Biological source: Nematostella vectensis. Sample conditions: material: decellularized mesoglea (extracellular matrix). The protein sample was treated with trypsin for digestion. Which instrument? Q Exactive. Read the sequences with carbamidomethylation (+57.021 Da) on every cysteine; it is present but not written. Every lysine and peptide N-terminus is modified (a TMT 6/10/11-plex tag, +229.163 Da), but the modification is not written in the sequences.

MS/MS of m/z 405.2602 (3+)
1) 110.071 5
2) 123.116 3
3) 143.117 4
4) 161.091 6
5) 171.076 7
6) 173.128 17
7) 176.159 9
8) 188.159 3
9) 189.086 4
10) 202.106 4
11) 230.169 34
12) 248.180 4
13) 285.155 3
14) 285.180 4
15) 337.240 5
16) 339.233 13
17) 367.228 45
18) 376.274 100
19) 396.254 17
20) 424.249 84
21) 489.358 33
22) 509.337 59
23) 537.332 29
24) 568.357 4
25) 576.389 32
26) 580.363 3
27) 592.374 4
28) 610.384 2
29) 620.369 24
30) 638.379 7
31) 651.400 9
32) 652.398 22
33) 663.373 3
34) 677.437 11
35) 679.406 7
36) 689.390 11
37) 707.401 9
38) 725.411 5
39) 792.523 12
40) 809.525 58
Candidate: HGLTSIK
How sure: confident
Other contenders: none
Monoisotopic mass: 1212.7596 Da
Precursor error: -0.7 ppm
Intensity explained: 74%
Bond coverage: 6 of 6
Protein: Translocon-associated protein subunit beta (NEMVEDRAFT_v1g247094, A7SSC3)
Location: 77-83
Species: Nematostella vectensis
Measured neutral mass: 1212.759 Da
Residues whose order the peaks leave open: none
Peak annotations: y1 at 376.274, y2 at 489.358, y3 at 576.389, y4 at 677.437, b1 at 367.228, b2 at 424.249, b3 at 537.332, b4 at 638.379, b5 at 725.411, b4-H2O at 620.369, b5-H2O at 707.401, a1 at 339.233, a2 at 396.254, a3 at 509.337, a4 at 610.384, internal TS-CO at 161.091, internal TS-H2O at 171.076, internal TS at 189.086, immonium H at 110.071, cleaved tag at 230.169